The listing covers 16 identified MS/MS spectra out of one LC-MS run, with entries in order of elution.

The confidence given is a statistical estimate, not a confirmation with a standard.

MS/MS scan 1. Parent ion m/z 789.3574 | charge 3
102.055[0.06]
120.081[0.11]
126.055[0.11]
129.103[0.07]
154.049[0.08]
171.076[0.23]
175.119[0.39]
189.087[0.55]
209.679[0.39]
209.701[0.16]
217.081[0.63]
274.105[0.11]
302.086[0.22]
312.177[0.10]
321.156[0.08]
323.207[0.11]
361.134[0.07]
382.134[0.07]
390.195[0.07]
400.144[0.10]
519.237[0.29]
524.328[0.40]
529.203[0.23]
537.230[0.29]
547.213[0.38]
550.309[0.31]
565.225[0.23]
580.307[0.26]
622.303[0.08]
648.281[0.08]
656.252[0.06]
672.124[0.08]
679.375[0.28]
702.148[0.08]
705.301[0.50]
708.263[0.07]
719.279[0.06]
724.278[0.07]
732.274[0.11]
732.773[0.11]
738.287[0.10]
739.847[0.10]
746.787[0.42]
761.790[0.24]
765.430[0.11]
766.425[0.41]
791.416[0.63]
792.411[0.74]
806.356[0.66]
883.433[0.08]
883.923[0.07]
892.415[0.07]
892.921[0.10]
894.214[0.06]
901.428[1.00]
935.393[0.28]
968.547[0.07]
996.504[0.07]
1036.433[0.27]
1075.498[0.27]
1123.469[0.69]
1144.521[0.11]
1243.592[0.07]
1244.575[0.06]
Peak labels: 390.195 = y3, 519.237 = y4, 648.281 = y5, 705.301 = y6, 806.356 = y7, 935.393 = y8, 1036.433 = y9, 1123.469 = y10, 901.428 = y16²⁺, 1075.498 = y20²⁺, 217.081 = b2, 274.105 = b3, 361.134 = b4, 565.225 = b6, 1144.521 = b11, 1243.592 = b12, 622.303 = b12²⁺, 129.103 = y1-H2O, 892.415 = y16-H2O²⁺, 892.921 = y16-NH3²⁺, 400.144 = b5-H2O, 547.213 = b6-H2O, 189.087 = a2, 537.230 = a6, 323.207 = int(PPK), 580.307 = int(PPKQE), 679.375 = int(PPKQEV), 102.055 = immonium E, 120.081 = immonium F
Call: SEGSGFPPKQEVSTETGEENEK
Est. probability: 0.99
Bond coverage: 13 of 21

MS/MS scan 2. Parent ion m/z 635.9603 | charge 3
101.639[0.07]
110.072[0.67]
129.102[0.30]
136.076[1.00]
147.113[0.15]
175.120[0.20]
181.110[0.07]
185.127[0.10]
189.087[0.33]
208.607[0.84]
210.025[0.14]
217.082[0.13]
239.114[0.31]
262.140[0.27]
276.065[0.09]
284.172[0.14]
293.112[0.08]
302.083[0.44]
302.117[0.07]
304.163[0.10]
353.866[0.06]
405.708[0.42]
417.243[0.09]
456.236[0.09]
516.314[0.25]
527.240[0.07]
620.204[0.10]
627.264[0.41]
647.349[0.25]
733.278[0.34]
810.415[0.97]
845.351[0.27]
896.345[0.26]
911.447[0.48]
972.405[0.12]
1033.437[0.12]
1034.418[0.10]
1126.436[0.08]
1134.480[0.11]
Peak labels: 147.113 = y1, 284.172 = y2, 810.415 = y7, 405.708 = y7²⁺, 911.447 = y8, 456.236 = y8²⁺, 733.278 = b6, 896.345 = b7, 129.102 = y1-H2O, 276.065 = int(C[Carbamidomethyl]D), 293.112 = int(EY), 110.072 = immonium H, 136.076 = immonium Y
Call: IC[Carbamidomethyl]DSQEYVTPSDNIHK
Est. probability: 0.90
Bond coverage: 6 of 15

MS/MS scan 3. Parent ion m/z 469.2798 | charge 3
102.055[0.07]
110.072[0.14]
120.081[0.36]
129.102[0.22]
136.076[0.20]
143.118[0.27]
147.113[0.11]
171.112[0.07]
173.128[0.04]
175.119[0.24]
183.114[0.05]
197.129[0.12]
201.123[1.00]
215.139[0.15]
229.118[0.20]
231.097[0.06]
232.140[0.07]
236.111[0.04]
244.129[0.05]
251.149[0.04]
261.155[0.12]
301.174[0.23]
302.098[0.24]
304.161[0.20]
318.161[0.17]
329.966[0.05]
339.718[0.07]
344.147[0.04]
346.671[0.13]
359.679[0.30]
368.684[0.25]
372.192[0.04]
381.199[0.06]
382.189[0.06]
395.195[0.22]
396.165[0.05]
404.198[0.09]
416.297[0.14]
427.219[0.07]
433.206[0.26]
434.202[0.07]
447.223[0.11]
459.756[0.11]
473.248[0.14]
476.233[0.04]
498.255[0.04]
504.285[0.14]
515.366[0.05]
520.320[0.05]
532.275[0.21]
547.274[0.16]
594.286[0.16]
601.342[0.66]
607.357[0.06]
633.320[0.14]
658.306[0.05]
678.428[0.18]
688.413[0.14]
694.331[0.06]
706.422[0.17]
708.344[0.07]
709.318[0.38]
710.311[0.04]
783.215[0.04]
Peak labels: 147.113 = y1, 504.285 = y4, 601.342 = y5, 301.174 = y5²⁺, 171.112 = b2, 520.320 = b5, 607.357 = b6, 706.422 = b7, 129.102 = y1-H2O, 688.413 = b7-H2O, 143.118 = a2, 678.428 = a7, 110.072 = immonium H
Call: GILHVSVVPSNRK
Est. probability: 0.99
Bond coverage: 7 of 12
Further peaks fit a co-eluting peptide: AVDKDELTVEER (3+, m/z 468.57): 175.119 = y1, 304.161 = y2, 433.206 = y3, 532.275 = y4, 633.320 = y5, 658.306 = b6

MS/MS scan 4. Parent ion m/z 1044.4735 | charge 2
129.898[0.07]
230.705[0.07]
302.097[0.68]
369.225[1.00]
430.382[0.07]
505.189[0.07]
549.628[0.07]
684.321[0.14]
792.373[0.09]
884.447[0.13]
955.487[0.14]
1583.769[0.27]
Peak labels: 369.225 = y3, 684.321 = y6, 884.447 = y8, 955.487 = y9, 1583.769 = y15, 792.373 = y15²⁺, 505.189 = b5
Call: SESNSPSEDTVATVAEDPPR
Est. probability: 0.90
Bond coverage: 5 of 19

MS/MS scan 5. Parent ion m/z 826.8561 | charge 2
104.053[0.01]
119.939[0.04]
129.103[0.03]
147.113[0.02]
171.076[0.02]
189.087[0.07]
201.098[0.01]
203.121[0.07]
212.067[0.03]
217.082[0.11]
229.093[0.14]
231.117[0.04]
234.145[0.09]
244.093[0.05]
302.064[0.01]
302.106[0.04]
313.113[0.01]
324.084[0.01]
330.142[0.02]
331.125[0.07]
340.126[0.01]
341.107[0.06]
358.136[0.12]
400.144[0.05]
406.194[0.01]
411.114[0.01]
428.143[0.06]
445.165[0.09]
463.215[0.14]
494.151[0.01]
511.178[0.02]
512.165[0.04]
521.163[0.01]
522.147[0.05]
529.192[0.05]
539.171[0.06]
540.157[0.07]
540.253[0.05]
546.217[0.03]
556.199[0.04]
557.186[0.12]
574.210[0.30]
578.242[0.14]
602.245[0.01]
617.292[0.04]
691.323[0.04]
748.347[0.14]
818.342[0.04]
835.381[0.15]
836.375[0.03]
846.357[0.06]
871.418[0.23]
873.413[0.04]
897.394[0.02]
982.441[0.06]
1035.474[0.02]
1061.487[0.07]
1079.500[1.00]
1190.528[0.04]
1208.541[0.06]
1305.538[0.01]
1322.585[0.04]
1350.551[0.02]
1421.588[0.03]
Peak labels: 147.113 = y1, 234.145 = y2, 406.194 = y4, 463.215 = y5, 578.242 = y6, 691.323 = y7, 748.347 = y8, 835.381 = y9, 982.441 = y10, 1079.500 = y11, 540.253 = y11²⁺, 1208.541 = y12, 1322.585 = y13, 217.082 = b2, 331.125 = b3, 445.165 = b4, 574.210 = b5, 129.103 = y1-H2O, 1061.487 = y11-H2O, 1190.528 = y12-H2O, 313.113 = b3-H2O, 428.143 = b4-NH3, 556.199 = b5-H2O, 557.186 = b5-NH3, 189.087 = a2, 546.217 = a5, 201.098 = int(NN-CO), 229.093 = int(NN), 244.093 = int(EN), 340.126 = int(ENN-H2O), 358.136 = int(ENN), 617.292 = int(PFSGLD)
Call: SENNEPFSGLDGGDSK
Est. probability: 0.99
Bond coverage: 13 of 15

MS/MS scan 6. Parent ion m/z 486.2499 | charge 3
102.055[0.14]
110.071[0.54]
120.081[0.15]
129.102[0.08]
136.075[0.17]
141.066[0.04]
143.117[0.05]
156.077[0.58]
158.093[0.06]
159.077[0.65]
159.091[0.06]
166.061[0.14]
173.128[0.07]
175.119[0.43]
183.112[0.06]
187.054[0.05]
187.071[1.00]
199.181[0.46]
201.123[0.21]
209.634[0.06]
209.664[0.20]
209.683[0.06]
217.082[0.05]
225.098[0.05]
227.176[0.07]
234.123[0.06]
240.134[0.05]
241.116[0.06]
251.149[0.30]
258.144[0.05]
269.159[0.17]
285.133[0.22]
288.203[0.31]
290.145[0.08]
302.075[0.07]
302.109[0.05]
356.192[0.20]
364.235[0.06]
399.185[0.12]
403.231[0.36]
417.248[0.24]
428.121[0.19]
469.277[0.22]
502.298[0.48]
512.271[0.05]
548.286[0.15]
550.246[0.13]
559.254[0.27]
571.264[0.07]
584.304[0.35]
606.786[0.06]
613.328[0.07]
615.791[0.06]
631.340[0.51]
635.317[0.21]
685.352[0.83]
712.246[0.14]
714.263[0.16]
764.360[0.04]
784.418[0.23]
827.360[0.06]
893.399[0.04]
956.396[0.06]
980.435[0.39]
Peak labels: 175.119 = y1, 288.203 = y2, 417.248 = y3, 548.286 = y4, 635.317 = y5, 764.360 = y6, 893.399 = y7, 980.435 = y8, 559.254 = y9²⁺, 615.791 = y10²⁺, 227.176 = b2, 158.093 = y1-NH3, 550.246 = y9-H2O²⁺, 606.786 = y10-H2O²⁺, 199.181 = a2, 364.235 = int(LLH), 102.055 = immonium E, 110.071 = immonium H
Call: LLLHSEESMELR
Est. probability: 0.90
Bond coverage: 10 of 11
Further peaks fit a co-eluting peptide: FHPDGC[Carbamidomethyl]LEVIDR (3+, m/z 486.57): 285.133 = b2, 290.145 = y2, 403.231 = y3, 502.298 = y4, 631.340 = y5, 714.263 = b6, 956.396 = b8

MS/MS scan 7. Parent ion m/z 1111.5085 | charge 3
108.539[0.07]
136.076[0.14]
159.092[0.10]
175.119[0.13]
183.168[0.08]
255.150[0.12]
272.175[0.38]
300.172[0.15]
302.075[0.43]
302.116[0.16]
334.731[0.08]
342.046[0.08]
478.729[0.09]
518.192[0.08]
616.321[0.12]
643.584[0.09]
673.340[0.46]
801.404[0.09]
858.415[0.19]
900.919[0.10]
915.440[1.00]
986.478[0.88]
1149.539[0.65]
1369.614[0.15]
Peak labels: 175.119 = y1, 801.404 = y9, 858.415 = y10, 915.440 = y11, 986.478 = y12, 1149.539 = y13, 1369.614 = y15, 300.172 = b2, 673.340 = b6, 900.919 = b16²⁺, 272.175 = a2, 136.076 = immonium Y, 159.092 = immonium W
Call: WLQSTGLQHFQSSANDYGYYAGGQGGGGQAAR
Est. probability: 0.90
Bond coverage: 10 of 31

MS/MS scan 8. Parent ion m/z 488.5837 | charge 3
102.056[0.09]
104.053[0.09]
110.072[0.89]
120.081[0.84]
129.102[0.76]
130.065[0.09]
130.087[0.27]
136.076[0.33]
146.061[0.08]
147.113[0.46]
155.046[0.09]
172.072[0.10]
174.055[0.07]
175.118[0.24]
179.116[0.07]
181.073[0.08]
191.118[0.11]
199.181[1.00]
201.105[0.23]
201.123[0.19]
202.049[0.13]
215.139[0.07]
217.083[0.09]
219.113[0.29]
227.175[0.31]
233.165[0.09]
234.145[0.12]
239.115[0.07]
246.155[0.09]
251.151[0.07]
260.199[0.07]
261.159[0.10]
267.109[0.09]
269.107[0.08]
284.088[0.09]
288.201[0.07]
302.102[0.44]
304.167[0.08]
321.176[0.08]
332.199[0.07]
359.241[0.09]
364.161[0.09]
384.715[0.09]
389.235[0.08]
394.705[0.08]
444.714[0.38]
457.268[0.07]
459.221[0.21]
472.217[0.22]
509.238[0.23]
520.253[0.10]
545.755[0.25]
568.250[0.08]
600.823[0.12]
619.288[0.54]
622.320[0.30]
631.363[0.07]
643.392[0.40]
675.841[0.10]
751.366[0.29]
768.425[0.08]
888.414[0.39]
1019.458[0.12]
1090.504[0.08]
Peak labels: 147.113 = y1, 234.145 = y2, 321.176 = y3, 509.238 = y5, 622.320 = y6, 751.366 = y7, 888.414 = y8, 444.714 = y8²⁺, 1019.458 = y9, 1090.504 = y10, 545.755 = y10²⁺, 619.288 = y11²⁺, 227.175 = b2, 129.102 = y1-H2O, 130.087 = y1-NH3, 199.181 = a2, 191.118 = int(FA-CO), 219.113 = int(FA), 233.165 = int(LF-CO), 239.115 = int(HE-CO), 261.159 = int(LF), 267.109 = int(HE), 269.107 = int(MH), 332.199 = int(LFA), 102.056 = immonium E, 104.053 = immonium M, 110.072 = immonium H, 120.081 = immonium F
Call: ILFAMHELGMSSK
Est. probability: 0.99
Bond coverage: 10 of 12

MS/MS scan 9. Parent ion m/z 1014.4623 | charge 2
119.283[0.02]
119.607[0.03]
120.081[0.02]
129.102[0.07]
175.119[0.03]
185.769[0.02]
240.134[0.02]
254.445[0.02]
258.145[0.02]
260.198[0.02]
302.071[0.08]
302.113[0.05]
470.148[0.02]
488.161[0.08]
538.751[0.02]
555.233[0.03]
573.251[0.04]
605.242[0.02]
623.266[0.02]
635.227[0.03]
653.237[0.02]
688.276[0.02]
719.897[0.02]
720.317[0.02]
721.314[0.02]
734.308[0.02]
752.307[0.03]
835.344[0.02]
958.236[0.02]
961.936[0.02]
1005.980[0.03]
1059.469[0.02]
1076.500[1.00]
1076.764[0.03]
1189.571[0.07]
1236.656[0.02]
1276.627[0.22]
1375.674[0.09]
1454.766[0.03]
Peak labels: 175.119 = y1, 1076.500 = y9, 538.751 = y9²⁺, 1189.571 = y10, 1276.627 = y11, 1375.674 = y12, 653.237 = b6, 752.307 = b7, 1059.469 = y9-NH3, 488.161 = b5-H2O, 635.227 = b6-H2O, 734.308 = b7-H2O, 120.081 = immonium F
Call: ESSSDFVSLPPTENFSER
Est. probability: 0.90
Bond coverage: 5 of 17

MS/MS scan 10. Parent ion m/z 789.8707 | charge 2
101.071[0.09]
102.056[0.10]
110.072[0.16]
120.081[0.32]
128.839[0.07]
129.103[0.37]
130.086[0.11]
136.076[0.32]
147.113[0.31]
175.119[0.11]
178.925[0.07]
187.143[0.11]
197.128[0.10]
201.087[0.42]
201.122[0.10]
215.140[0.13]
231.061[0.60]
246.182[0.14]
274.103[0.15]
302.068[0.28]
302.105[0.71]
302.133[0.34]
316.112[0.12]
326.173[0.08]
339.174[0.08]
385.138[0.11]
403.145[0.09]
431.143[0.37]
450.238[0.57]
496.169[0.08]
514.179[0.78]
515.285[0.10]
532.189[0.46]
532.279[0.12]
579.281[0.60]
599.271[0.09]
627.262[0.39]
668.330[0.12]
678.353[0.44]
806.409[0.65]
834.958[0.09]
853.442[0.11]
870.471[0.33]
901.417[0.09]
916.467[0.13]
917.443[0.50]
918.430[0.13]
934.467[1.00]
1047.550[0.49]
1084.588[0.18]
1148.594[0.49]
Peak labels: 147.113 = y1, 246.182 = y2, 450.238 = y4, 579.281 = y5, 678.353 = y6, 806.409 = y7, 934.467 = y8, 1047.550 = y9, 1148.594 = y10, 231.061 = b2, 431.143 = b4, 532.189 = b5, 129.103 = y1-H2O, 130.086 = y1-NH3, 515.285 = y5-CH4SO, 870.471 = y8-CH4SO, 917.443 = y8-NH3, 514.179 = b5-H2O, 627.262 = b6-H2O, 274.103 = a3, 403.145 = a4, 187.143 = int(TI-CO), 197.128 = int(TI-H2O), 201.087 = int(AE), 215.140 = int(TI), 302.133 = int(AET), 316.112 = int(DAE), 101.071 = immonium Q, 102.056 = immonium E
Call: DDAETIQQVEGM[Oxidation]VK
Est. probability: 0.99
Bond coverage: 10 of 13

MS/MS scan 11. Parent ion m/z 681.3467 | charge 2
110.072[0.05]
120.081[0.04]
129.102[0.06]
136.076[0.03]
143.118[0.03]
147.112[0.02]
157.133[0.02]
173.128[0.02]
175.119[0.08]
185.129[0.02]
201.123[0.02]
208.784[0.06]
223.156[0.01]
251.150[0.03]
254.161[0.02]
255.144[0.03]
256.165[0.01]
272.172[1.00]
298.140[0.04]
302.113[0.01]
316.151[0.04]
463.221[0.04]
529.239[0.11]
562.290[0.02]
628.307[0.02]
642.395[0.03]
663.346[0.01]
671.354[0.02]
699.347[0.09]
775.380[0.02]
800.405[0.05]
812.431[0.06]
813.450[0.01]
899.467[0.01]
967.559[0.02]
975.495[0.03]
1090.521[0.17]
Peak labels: 175.119 = y1, 272.172 = y2, 663.346 = y5, 800.405 = y6, 899.467 = y7, 316.151 = b3, 463.221 = b4, 562.290 = b5, 699.347 = b6, 812.431 = b7, 975.495 = b8, 1090.521 = b9, 254.161 = y2-H2O, 255.144 = y2-NH3, 298.140 = b3-H2O, 671.354 = a6, 173.128 = int(SL-CO), 201.123 = int(SL), 223.156 = int(HI-CO), 251.150 = int(HI), 529.239 = int(HIYD), 110.072 = immonium H, 120.081 = immonium F, 136.076 = immonium Y
Call: DSLFVHIYDPR
Est. probability: 0.99
Bond coverage: 8 of 10

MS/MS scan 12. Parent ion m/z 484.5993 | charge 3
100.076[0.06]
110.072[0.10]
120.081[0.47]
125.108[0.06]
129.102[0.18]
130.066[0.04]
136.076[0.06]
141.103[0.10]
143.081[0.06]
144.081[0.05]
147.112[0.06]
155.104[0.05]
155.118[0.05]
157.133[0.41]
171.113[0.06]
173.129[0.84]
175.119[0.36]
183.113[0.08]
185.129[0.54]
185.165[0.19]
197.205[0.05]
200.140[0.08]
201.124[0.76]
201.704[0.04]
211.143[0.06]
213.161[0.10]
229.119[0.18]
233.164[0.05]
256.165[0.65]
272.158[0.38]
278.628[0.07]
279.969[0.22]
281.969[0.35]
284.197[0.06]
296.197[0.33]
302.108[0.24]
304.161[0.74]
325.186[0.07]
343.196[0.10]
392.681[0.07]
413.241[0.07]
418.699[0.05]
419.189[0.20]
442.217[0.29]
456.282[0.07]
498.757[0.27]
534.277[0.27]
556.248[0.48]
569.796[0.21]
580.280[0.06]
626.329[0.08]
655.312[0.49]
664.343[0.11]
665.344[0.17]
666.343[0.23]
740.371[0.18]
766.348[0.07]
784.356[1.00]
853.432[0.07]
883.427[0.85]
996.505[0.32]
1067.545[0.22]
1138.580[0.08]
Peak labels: 175.119 = y1, 304.161 = y2, 419.189 = y3, 556.248 = y4, 278.628 = y4²⁺, 655.312 = y5, 784.356 = y6, 392.681 = y6²⁺, 883.427 = y7, 442.217 = y7²⁺, 996.505 = y8, 498.757 = y8²⁺, 1067.545 = y9, 534.277 = y9²⁺, 1138.580 = y10, 569.796 = y10²⁺, 626.329 = y11²⁺, 201.124 = b2, 456.282 = b5, 766.348 = y6-H2O, 183.113 = b2-H2O, 296.197 = b3-H2O, 173.129 = a2, 143.081 = int(AA), 157.133 = int(LA-CO), 185.129 = int(LA), 185.165 = int(LV-CO), 213.161 = int(LV), 229.119 = int(VE), 256.165 = int(LAA), 272.158 = int(SLA), 284.197 = int(ALV), 343.196 = int(SLAA), 413.241 = int(ALVE), 110.072 = immonium H
Call: LSLAALVEVHDER
Est. probability: 0.99
Bond coverage: 11 of 12

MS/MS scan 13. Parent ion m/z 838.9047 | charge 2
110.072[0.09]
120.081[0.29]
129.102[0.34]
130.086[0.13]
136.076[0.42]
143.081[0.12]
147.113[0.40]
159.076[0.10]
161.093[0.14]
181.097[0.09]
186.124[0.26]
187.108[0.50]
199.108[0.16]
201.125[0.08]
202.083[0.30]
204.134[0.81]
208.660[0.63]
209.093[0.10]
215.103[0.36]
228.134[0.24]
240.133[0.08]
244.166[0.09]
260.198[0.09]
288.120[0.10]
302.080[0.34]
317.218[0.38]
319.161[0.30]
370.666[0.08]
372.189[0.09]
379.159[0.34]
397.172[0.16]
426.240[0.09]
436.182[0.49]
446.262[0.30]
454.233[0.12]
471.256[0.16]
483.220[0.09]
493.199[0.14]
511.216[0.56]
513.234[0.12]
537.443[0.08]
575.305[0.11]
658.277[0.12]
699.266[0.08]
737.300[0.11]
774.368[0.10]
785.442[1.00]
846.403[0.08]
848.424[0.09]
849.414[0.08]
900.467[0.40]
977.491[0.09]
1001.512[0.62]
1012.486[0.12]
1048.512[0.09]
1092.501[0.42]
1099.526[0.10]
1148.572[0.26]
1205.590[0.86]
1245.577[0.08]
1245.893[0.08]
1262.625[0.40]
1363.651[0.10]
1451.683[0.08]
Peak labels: 147.113 = y1, 204.134 = y2, 317.218 = y3, 446.262 = y4, 575.305 = y5, 785.442 = y7, 900.467 = y8, 1001.512 = y9, 1148.572 = y10, 1205.590 = y11, 1262.625 = y12, 1363.651 = y13, 774.368 = y15²⁺, 129.102 = y1-H2O, 130.086 = y1-NH3, 186.124 = y2-H2O, 187.108 = y2-NH3, 1245.577 = y12-NH3, 209.093 = b2-H2O, 397.172 = b4-H2O, 511.216 = b6-H2O, 658.277 = b7-H2O, 199.108 = a2, 159.076 = int(TG), 120.081 = immonium F
Call: EPSTGGFTDPLEEIGK
Est. probability: 0.99
Bond coverage: 13 of 15

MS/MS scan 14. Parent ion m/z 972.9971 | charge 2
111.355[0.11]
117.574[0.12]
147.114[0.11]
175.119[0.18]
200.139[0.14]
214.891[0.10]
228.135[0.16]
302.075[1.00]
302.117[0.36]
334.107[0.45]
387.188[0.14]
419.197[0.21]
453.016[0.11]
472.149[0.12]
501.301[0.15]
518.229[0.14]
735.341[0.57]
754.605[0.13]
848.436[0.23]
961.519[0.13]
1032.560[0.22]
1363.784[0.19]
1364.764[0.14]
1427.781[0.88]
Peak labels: 175.119 = y1, 735.341 = y7, 848.436 = y8, 961.519 = y9, 1032.560 = y10, 1427.781 = y14, 334.107 = b3, 518.229 = b5, 200.139 = int(NL-CO), 228.135 = int(NL), 387.188 = int(SDIA)
Call: MSDIAPNLAALIGEM[Oxidation]VGAR
Est. probability: 0.90
Bond coverage: 7 of 18

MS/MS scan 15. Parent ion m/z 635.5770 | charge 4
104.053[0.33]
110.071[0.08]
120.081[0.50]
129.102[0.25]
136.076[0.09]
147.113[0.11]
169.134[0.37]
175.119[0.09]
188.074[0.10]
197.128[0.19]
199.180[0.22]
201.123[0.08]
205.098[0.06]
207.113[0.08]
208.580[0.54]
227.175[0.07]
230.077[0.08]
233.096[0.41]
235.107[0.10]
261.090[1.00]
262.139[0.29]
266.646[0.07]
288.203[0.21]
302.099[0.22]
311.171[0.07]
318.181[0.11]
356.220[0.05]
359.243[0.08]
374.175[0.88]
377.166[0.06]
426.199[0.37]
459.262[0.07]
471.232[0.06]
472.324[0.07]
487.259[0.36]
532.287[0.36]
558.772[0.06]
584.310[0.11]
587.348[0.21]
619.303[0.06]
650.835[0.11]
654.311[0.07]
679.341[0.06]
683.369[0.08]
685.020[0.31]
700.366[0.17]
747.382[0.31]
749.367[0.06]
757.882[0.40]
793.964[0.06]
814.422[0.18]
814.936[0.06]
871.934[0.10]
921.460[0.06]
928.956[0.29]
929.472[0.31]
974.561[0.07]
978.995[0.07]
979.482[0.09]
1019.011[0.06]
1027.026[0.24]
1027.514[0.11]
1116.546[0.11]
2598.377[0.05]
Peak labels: 147.113 = y1, 262.139 = y2, 377.166 = y3, 619.303 = y5, 979.482 = y8, 1116.546 = y9, 558.772 = y9²⁺, 650.835 = y11²⁺, 700.366 = y12²⁺, 757.882 = y13²⁺, 814.422 = y14²⁺, 871.934 = y15²⁺, 928.956 = y16²⁺, 1027.026 = y18²⁺, 685.020 = y18³⁺, 261.090 = b2, 374.175 = b3, 487.259 = b4, 584.310 = b5, 683.369 = b6, 129.102 = y1-H2O, 749.367 = y13-NH3²⁺, 233.096 = a2, 459.262 = a4, 169.134 = int(PV-CO), 197.128 = int(PV), 199.180 = int(IL-CO), 227.175 = int(IL), 230.077 = int(ND), 311.171 = int(PVN), 356.220 = int(EIL), 426.199 = int(PVND), 654.311 = int(PVNDLD), 104.053 = immonium M, 110.071 = immonium H, 120.081 = immonium F
Call: MEILPVNDLDVALHNFVNKDDK
Est. probability: 0.99
Bond coverage: 16 of 21

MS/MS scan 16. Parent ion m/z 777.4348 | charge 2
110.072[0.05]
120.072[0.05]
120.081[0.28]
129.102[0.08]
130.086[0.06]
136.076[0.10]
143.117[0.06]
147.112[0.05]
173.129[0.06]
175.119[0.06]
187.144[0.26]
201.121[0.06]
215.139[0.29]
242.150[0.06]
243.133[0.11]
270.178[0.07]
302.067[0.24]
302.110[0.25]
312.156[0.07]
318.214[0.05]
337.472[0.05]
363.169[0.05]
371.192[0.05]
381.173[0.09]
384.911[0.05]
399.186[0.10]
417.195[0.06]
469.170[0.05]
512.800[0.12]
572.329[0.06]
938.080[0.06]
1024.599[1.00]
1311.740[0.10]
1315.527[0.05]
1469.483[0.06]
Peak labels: 175.119 = y1, 572.329 = y4, 1024.599 = y8, 512.800 = y8²⁺, 1311.740 = y11, 243.133 = b2, 417.195 = b4, 312.156 = b3-H2O, 399.186 = b4-H2O, 215.139 = a2, 173.129 = int(LS-CO), 201.121 = int(LS), 110.072 = immonium H, 120.081 = immonium F
Call: ELSSLPELLFHLR
Est. probability: 0.90
Bond coverage: 5 of 12

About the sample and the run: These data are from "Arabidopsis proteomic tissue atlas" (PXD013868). Sampled organism(s): Arabidopsis thaliana. Conditions of this sample: strain: Columbia-0; genotype: wild type. The protein sample was treated with trypsin for digestion. The fragmentation method was HCD, and the measurements were made on Q Exactive HF.